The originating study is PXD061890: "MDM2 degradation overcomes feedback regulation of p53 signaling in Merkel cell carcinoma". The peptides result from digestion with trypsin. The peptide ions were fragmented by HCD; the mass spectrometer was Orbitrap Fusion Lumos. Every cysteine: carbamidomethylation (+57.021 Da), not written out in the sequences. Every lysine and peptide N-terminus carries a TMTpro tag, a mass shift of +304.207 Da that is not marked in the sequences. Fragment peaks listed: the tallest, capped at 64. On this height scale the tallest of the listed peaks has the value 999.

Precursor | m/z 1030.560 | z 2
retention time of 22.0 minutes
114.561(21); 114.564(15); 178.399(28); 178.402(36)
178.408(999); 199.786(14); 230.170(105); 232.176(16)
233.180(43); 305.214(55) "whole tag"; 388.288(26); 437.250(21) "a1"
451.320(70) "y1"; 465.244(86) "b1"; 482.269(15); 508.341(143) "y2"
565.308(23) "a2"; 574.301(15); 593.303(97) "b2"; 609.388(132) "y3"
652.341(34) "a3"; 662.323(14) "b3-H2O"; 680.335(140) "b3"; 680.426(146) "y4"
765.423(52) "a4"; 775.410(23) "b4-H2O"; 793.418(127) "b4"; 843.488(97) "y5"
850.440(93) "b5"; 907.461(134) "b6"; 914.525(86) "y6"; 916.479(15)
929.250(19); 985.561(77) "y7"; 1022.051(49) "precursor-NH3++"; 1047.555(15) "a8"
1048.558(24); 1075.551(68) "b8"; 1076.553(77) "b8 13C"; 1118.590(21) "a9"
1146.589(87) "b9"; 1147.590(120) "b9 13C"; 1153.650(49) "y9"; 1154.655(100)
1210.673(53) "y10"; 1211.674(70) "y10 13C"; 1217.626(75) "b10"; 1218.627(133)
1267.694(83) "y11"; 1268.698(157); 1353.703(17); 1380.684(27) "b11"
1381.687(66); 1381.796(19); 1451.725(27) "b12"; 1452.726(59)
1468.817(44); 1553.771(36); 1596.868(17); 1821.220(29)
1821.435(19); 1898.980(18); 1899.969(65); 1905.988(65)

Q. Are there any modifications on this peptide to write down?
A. No.

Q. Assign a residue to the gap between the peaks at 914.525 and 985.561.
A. The gap equals 71.036 and corresponds to alanine (A), which has a residue mass of 71.037.

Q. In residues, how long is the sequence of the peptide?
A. It contains 15 residues.

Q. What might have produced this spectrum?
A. CQSLGGPAAAYATGK (prob. 99%)

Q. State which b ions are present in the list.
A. b1, b2, b3, b4, b5, b6, b8, b9, b10, b11 and b12.

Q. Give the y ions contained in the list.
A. y1, y2, y3, y4, y5, y6, y7, y9, y10 and y11.

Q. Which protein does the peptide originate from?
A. Proline-rich protein 12 (PRR12, Q9ULL5), residues 417 to 431.